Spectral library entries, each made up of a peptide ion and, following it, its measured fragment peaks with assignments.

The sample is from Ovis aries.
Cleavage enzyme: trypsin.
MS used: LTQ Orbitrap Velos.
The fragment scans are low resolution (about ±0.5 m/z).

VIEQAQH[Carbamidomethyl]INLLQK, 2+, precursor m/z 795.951
(1447.15,80)
(1446.07,325)
(1445.06,247) "b12"
(1378.94,112) "y11"
(1319.02,342)
(1317.93,489) "b11 isotope"
(1316.93,1000) "b11"
(1232.92,164)
(1205.85,166)
(1204.82,435) "b10 isotope"
(1203.86,756) "b10"
(1134.88,77)
(1122.85,174) "y9 isotope"
(1121.81,338) "y9"
(1105.95,152)
(1104.63,199)
(1103.75,116)
(1092.76,112)
(1091.81,241) "b9 isotope"
(1090.78,358) "b9"
(1087.88,101)
(1086.74,108)
(1085.71,97)
(1072.79,80) "b9-H2O"
(1070.55,83)
(1052.82,92)
(1051.81,95) "y8 isotope"
(1050.75,324) "y8"
(1033.81,84)
(1011.77,163)
(1008.06,177)
(995.06,70)
(991.70,166)
(976.82,245) "b8"
(975.76,160)
(958.74,92) "b8-H2O"
(948.88,109)
(923.63,92) "y7 isotope"
(922.65,204) "y7"
(912.67,100)
(904.62,97)
(890.56,114)
(878.51,85)
(872.46,125)
(866.06,120)
(863.64,150) "b7"
(847.81,80)
(845.60,93) "b7-H2O"
(835.55,85)
(833.65,76)
(823.65,73)
(764.55,120)
(758.91,71)
(757.47,89)
(750.88,102)
(746.71,143) "y12++"
(732.58,182)
(731.59,438)
(729.42,79) "y6 isotope"
(728.58,202) "y6"
(727.32,77)
(721.41,86)
(701.78,90)
(700.53,125)
(690.61,86)
(689.71,121)
(681.23,259)
(678.56,128)
(666.29,81)
(649.75,71)
(625.64,113) "y10++"
(621.49,97)
(617.53,128)
(616.78,208)
(615.57,146) "y5"
(608.40,86)
(606.51,77)
(605.49,94)
(593.60,74)
(569.45,80)
(558.27,70)
(550.42,75)
(546.56,130)
(544.21,86)
(541.42,71) "b5"
(537.85,70)
(505.34,73)
(501.41,115) "y4"
(442.28,84)
(412.32,89)
(389.30,119)
(388.27,283) "y3"
(371.34,83) "y3-NH3"
(325.27,127)
(275.10,315) "y2"
(258.20,378)
(257.18,125)
(242.23,76)
(240.09,113)
(239.22,149)
Posterior probability: 0.90

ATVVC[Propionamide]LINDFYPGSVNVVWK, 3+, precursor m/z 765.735
(1311.85,201) "b11 isotope"
(1310.75,354) "b11"
(1296.76,27)
(1293.79,32)
(1292.91,77)
(1292.09,26)
(1262.82,36)
(1256.51,21)
(1228.81,30)
(1205.88,21)
(1196.47,21)
(1160.53,35)
(1148.69,204)
(1147.71,238) "b10"
(1146.76,25)
(1129.70,44)
(1127.68,22)
(1078.34,27)
(1050.75,21)
(1038.81,31)
(1033.58,20)
(1010.24,21)
(1003.92,31)
(1001.63,39) "b9 isotope"
(1000.57,81) "b9"
(999.54,30)
(991.70,22)
(987.64,37)
(986.67,465) "y9 isotope"
(985.62,1000) "y9"
(982.09,43)
(969.66,38)
(968.65,46)
(967.70,69)
(965.93,25)
(963.65,41)
(961.94,21)
(954.65,24)
(946.60,24)
(944.22,36)
(932.69,36)
(918.78,23)
(913.38,30)
(889.59,40) "y8 isotope"
(888.62,97) "y8"
(885.68,31) "b8"
(882.93,28)
(870.54,35) "y8-H2O"
(840.70,47)
(832.70,41) "y7 isotope"
(831.67,78) "y7"
(816.59,27)
(800.54,35)
(799.68,54)
(798.58,46)
(796.38,23)
(771.59,68) "b7"
(732.44,22)
(722.60,30)
(720.34,25)
(702.40,38)
(695.52,42)
(686.56,26)
(682.65,28)
(659.59,21) "b6 isotope"
(658.44,40) "b6"
(656.26,38)
(654.53,36)
(653.30,46)
(645.57,51) "y5"
(640.48,37)
(631.50,22)
(625.58,26)
(619.06,24)
(586.47,27)
(579.28,29)
(575.38,28)
(574.62,71)
(556.95,24)
(552.83,23)
(545.41,39) "b5"
(524.86,35)
(515.77,30)
(493.38,425) "y9++"
(484.35,21)
(456.26,25)
(455.36,33)
(445.32,44)
(440.35,31)
(432.32,42) "y3"
(429.38,28)
(391.48,34)
(377.37,33)
(371.28,39) "b4"
(333.17,105) "y2"
(331.16,22)
(315.18,47)
(261.25,21)
(254.18,28)
(242.26,22)
Posterior probability: 0.85